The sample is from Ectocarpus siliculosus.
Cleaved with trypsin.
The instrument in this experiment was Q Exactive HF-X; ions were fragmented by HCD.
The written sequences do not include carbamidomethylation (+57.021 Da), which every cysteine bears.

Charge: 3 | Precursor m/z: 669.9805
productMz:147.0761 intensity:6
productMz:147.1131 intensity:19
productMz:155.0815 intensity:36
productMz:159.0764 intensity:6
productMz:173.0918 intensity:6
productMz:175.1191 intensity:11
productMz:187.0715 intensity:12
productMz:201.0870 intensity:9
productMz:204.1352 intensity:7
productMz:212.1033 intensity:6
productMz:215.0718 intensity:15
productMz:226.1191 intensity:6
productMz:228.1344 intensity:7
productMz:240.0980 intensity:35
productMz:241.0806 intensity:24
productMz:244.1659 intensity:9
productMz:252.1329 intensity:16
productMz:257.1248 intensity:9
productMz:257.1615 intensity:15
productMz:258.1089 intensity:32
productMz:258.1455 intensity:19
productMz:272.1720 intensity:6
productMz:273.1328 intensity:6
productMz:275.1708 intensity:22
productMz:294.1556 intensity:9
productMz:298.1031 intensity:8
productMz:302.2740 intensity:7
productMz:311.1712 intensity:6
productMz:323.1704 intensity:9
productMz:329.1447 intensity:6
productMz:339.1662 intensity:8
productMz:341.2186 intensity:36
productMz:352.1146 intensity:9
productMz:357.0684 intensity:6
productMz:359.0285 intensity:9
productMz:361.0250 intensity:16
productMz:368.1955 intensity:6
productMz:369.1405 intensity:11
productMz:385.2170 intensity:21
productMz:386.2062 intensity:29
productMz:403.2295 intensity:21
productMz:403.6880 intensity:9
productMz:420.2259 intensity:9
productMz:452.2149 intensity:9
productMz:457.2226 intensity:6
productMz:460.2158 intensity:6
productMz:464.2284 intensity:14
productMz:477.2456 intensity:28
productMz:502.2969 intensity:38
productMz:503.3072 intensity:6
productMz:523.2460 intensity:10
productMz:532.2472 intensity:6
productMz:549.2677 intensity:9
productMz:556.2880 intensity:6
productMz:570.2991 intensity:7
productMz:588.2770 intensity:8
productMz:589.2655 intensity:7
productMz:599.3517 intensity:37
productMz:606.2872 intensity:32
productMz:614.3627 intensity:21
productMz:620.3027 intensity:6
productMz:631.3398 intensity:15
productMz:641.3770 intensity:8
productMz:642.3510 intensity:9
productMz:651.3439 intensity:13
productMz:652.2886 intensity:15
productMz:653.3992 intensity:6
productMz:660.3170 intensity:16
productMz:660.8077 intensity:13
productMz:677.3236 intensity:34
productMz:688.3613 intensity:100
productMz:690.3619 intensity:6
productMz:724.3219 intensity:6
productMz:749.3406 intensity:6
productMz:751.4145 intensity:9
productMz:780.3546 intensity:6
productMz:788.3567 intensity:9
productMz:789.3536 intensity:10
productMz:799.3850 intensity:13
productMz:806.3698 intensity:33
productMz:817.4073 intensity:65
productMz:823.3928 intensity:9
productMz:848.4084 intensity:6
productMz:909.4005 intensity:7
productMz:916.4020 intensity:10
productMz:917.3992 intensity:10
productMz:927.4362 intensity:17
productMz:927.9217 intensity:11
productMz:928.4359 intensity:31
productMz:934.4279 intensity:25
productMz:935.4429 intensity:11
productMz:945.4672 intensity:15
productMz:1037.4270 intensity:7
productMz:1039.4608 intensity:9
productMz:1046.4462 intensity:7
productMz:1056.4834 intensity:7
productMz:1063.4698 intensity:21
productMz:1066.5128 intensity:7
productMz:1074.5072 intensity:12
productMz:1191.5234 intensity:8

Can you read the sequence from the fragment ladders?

In neutral form, the 3+ precursor at m/z 669.9805 has a mass of 2006.920 Da.

y ladder as read from the C-terminus, with water plus a proton (19.018) as the base:
y1 147.1131: +128.0953 = K
y2 275.1708: +128.0577 = Q
y3 403.2295: +128.0587 = Q
y4 502.2969: +99.0674 = V
y5 631.3398: +129.0429 = E
y6 688.3613: +57.0215 = G
y7 817.4073: +129.0460 = E
y8 945.4672: +128.0599 = Q
y9 1074.5072: +129.0400 = E
Spacing between the final y ion and MH+: 933.42 = a stretch that the mass alone does not identify

b ions read from the N-terminal end; the starting point is a proton (1.007):
b2 155.0815: +154.0742 = a gap that fits G + P (order open)
b3 252.1329: +97.0514 = P
b5 477.2456: +225.1127 = a gap that fits P + Q (order open)
b6 606.2872: +129.0416 = E
b7 677.3236: +71.0364 = A
b8 806.3698: +129.0462 = E
b9 934.4279: +128.0581 = Q
b10 1063.4698: +129.0419 = E
b11 1191.5234: +128.0536 = Q

These steps get as far as [gap 154.0742]P[gap 225.1127]EAEQEQEGEVQQK, leaving the gaps open.

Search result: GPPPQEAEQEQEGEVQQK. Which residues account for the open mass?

154.0742 = GP (calculated 154.074)
225.1127 = PQ (calculated 225.111)
Its calculated mass is 2006.918 Da, and the precursor gives 2006.920.

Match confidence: high
Fragment ions: 147.1131 y1 | 275.1708 y2 | 403.2295 y3 | 502.2969 y4 | 631.3398 y5 | 688.3613 y6 | 817.4073 y7 | 945.4672 y8 | 1074.5072 y9 | 927.4362 y16^2+ | 155.0815 b2 | 252.1329 b3 | 477.2456 b5 | 606.2872 b6 | 677.3236 b7 | 806.3698 b8 | 934.4279 b9 | 1063.4698 b10 | 1191.5234 b11 | 257.1615 y2-H2O | 258.1455 y2-NH3 | 385.2170 y3-H2O | 386.2062 y3-NH3 | 799.3850 y7-H2O | 928.4359 y8-NH3 | 464.2284 y8-H2O^2+ | 1056.4834 y9-H2O | 460.2158 b5-NH3 | 588.2770 b6-H2O | 589.2655 b6-NH3 | 788.3567 b8-H2O | 917.3992 b9-NH3 | 1046.4462 b10-NH3 | 159.0764 internal-EG-CO | 173.0918 internal-EA-CO | 187.0715 internal-EG | 201.0870 internal-EA | 226.1191 internal-PQ | 228.1344 internal-VQ | 240.0980 internal-QE-H2O | 257.1248 internal-QQ | 258.1089 internal-QE | 323.1704 internal-PPQ | 329.1447 internal-QEA | 420.2259 internal-PPPQ | 452.2149 internal-PPQE | 549.2677 internal-PPPQE | 620.3027 internal-PPPQEA | 652.2886 internal-PPQEAE